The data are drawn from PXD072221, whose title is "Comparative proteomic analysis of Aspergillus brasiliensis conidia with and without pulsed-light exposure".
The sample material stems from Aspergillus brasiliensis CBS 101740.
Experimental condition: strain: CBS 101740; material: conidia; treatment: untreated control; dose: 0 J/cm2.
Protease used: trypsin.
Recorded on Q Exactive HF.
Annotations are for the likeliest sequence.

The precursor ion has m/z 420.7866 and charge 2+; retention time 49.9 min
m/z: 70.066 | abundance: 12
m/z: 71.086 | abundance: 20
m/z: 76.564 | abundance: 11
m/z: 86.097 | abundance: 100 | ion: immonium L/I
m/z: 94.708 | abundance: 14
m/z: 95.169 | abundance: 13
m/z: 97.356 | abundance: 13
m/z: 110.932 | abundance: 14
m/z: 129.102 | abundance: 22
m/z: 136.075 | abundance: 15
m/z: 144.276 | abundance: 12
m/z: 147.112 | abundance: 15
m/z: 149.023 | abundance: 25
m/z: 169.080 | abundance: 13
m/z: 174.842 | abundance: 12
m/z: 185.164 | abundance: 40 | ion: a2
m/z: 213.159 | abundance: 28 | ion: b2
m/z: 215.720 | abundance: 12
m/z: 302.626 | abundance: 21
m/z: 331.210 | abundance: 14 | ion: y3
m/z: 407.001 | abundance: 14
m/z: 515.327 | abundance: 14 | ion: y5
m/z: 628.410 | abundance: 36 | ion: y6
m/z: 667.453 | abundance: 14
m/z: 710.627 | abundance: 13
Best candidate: IVLAIVGR (fairly high)
PTMs: none
Monoisotopic mass: 839.5593 Da
Intensity explained: 45%
Cleavages seen: 3 of 7
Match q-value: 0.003
Taxon: Aspergillus brasiliensis
Measured neutral mass: 839.559 Da
Order taken from the database: I1-V2, A4-I5, V6-R8